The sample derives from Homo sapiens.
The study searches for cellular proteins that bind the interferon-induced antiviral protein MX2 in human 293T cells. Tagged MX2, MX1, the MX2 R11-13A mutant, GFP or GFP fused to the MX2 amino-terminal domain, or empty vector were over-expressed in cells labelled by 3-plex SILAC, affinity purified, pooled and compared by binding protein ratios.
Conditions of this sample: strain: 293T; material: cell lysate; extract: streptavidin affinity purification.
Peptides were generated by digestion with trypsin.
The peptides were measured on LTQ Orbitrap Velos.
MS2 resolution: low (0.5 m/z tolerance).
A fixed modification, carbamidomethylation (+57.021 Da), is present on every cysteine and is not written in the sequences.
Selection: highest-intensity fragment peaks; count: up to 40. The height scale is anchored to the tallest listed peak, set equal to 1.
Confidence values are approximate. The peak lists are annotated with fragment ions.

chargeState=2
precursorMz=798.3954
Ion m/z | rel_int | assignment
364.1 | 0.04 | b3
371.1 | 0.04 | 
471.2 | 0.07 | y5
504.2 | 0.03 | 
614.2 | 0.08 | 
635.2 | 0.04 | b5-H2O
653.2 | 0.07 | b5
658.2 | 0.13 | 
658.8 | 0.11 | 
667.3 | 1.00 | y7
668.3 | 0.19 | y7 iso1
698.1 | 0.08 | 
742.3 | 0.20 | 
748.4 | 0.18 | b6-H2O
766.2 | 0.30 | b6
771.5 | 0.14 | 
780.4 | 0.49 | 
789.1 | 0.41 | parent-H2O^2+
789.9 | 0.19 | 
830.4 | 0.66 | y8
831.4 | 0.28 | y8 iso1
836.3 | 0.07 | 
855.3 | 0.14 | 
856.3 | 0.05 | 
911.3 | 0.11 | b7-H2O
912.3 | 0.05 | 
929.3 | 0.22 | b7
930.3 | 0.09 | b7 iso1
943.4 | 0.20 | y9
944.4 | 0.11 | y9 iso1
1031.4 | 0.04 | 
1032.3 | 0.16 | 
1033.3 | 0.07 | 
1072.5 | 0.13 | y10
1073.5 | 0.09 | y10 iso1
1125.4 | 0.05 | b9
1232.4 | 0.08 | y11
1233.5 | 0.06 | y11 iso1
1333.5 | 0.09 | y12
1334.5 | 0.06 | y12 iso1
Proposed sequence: VYTCEIYPVSATGK(+8)
Confidence in the match: 99%
Precursor mass error: -1.9 ppm; Share of listed intensity explained: 68%; Cleavages seen: 7 of 13; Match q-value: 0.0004; Protein match: E3 ubiquitin-protein ligase MYCBP2 (MYCBP2, O75592); Taxon: Homo sapiens; Measured neutral mass: 1594.776 Da